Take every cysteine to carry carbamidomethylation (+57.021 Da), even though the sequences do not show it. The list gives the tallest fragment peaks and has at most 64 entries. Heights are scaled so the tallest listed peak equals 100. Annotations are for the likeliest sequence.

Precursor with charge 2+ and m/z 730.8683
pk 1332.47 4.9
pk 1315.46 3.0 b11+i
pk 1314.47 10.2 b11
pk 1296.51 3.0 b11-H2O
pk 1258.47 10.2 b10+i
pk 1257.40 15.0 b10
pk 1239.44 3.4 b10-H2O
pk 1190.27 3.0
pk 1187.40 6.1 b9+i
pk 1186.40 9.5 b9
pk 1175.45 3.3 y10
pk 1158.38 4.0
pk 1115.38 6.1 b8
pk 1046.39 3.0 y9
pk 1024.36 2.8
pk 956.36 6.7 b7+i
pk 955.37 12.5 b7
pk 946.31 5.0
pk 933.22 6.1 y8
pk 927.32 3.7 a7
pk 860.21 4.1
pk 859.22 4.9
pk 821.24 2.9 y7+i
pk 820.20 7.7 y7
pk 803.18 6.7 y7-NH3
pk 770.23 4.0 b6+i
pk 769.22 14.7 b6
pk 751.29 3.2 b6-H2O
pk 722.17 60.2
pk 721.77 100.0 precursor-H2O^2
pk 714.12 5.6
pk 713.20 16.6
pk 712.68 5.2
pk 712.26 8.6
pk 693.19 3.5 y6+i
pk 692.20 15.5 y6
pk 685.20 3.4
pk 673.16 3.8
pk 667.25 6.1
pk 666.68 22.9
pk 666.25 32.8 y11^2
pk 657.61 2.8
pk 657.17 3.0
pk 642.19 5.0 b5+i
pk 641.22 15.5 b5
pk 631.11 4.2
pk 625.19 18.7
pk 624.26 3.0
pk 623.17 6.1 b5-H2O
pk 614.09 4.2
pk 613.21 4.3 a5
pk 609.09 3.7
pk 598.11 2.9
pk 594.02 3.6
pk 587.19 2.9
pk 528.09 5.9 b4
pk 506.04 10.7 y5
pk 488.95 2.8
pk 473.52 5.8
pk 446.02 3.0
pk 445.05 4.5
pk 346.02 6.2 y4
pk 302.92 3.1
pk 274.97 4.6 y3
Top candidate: EREIIQWCAAGK (prob. 0.99)
Modifications: only the fixed ones
Formula: C63H101N19O19S
Theoretical neutral mass: 1459.7242 Da
Precursor error: -1.5 ppm
Intensity explained: 60%
Observed mass: 1459.722 Da

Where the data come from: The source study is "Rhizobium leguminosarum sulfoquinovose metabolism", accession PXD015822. Sample organism: Rhizobium cf. leguminosarum. Recorded for this sample: material: whole cell lysate; treatment: sulfoquinovose. Proteins were proteolysed with trypsin. Instrument: LTQ Orbitrap Elite, CID. Fragment masses are of low resolution, good to about 0.5 m/z.